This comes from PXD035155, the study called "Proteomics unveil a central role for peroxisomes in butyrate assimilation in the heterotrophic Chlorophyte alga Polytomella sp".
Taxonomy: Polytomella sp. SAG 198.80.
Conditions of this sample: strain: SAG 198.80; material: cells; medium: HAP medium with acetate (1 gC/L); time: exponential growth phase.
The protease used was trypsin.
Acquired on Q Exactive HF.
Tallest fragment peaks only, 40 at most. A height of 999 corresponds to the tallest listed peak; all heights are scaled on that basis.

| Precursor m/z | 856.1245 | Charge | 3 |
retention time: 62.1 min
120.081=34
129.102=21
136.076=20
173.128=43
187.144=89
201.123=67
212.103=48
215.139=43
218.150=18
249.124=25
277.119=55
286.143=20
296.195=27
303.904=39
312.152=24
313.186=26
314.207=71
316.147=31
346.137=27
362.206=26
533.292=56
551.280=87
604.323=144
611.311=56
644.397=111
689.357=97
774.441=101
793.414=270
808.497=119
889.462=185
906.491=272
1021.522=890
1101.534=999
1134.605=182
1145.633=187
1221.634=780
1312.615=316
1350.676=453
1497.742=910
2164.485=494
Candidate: TVLLSIQALLSDPNPDDGLATDVAK (strong)
Modified residues: none
Formula: C112H188N28O40
Monoisotopic mass: 2565.3538 Da
Matched intensity: 31%
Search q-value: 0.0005
Protein match: UBC core domain-containing protein (PPAR00522_LOCUS1536, A0A7S0YA40)
Residues: 111-135
Precursor neutral mass: 2565.352 Da
Order not fixed by the main ion series: T1-V2, L4-D12, P13-N14, P15-D16, G18-L19, T21-V23, A24-K25
Fragment matches: 1101.534 [y11], 1312.615 [y13], 889.462 [y9], 604.323 [y6], 808.497 [b8-H2O], 774.441 [y8], 551.280 [y11(2+)], 314.207 [b3], 201.123 [b2], 533.292 [y5], 173.128 [a2], 296.195 [b3-H2O], 313.186 [internal-IQA], 129.102 [y1-H2O], 218.150 [y2]